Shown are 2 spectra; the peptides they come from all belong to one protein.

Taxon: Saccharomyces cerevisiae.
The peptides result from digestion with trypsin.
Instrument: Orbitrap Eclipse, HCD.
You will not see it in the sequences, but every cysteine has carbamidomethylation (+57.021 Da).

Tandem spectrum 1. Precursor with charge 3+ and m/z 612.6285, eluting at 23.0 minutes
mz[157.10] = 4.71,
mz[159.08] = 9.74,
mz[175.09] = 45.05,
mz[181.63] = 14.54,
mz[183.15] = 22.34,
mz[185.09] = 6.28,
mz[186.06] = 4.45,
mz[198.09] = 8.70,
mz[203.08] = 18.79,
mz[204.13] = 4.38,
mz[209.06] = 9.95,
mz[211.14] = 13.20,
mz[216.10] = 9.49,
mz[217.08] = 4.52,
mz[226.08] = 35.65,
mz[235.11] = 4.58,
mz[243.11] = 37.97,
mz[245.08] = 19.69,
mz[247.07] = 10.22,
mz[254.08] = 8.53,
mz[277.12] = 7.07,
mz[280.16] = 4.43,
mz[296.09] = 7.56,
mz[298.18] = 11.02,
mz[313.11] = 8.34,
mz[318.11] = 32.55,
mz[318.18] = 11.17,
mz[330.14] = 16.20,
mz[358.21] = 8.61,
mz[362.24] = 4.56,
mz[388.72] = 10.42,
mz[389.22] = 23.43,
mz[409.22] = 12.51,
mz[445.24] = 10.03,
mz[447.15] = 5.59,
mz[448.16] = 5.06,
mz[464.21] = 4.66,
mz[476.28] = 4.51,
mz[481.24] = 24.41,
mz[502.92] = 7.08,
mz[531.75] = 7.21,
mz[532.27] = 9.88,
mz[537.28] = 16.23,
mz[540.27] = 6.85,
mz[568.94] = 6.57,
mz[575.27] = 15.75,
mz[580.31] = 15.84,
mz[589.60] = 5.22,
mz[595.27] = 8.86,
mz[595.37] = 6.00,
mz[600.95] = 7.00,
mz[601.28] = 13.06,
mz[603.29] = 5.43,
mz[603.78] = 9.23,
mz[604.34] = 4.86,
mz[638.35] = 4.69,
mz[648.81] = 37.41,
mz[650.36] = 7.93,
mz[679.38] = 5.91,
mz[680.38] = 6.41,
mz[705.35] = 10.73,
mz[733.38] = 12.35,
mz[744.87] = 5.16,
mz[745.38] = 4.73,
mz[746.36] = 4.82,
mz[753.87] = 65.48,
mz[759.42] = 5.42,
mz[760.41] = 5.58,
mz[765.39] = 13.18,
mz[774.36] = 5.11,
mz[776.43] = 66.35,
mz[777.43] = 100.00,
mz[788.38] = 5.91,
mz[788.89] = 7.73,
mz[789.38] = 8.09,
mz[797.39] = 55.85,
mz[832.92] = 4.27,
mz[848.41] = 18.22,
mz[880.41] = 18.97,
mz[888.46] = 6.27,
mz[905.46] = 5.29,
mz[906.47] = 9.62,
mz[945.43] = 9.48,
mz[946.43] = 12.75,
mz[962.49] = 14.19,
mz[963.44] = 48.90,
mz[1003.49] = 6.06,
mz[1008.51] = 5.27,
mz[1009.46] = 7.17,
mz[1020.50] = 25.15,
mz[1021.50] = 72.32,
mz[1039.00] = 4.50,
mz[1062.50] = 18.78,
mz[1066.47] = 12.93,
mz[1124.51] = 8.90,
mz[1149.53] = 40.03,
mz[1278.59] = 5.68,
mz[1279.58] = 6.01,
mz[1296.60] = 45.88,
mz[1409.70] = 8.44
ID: NQSPIFSVDDEQNSKK (confident)
Fragment assignments: 362.24 is y3 | 476.28 is y4 | 604.34 is y5 | 733.38 is y6 | 848.41 is y7 | 963.44 is y8 | 1062.50 is y9 | 531.75 is y9++ | 1149.53 is y10 | 575.27 is y10++ | 1296.60 is y11 | 648.81 is y11++ | 705.35 is y12++ | 753.87 is y13++ | 502.92 is y13+++ | 797.39 is y14++ | 243.11 is b2 | 330.14 is b3 | 540.27 is b5 | 1278.59 is y11-H2O | 1279.58 is y11-NH3 | 744.87 is y13-H2O++ | 788.38 is y14-H2O++ | 226.08 is b2-NH3 | 313.11 is b3-NH3 | 280.16 is int. SPI-H2O | 298.18 is int. SPI | 358.21 is int. PIF | 445.24 is int. SPIF

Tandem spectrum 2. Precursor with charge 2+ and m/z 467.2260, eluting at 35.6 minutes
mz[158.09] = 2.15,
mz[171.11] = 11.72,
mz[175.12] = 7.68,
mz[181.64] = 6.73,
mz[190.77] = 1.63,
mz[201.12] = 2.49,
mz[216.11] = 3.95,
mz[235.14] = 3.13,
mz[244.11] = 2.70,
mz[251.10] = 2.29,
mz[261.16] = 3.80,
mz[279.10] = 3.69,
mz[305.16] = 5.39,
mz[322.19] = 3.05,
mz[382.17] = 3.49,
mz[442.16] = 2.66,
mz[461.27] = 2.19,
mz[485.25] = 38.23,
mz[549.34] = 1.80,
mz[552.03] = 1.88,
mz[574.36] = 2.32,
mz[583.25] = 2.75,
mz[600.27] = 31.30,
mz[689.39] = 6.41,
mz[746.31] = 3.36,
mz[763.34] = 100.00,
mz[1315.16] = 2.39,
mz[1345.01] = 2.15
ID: AVYDYFR (confident)
Fragment assignments: 175.12 is y1 | 322.19 is y2 | 485.25 is y3 | 600.27 is y4 | 763.34 is y5 | 382.17 is y5++ | 171.11 is b2 | 158.09 is y1-NH3 | 305.16 is y2-NH3 | 583.25 is y4-NH3 | 746.31 is y5-NH3 | 251.10 is int. YD-CO | 279.10 is int. YD | 442.16 is int. YDY

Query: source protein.
Ribonuclease T2-like (RNY1, Q02933).

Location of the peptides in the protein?
AVYDYFR (185-191), NQSPIFSVDDEQNSKK (409-424).

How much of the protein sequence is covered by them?
23/434 residues (5%).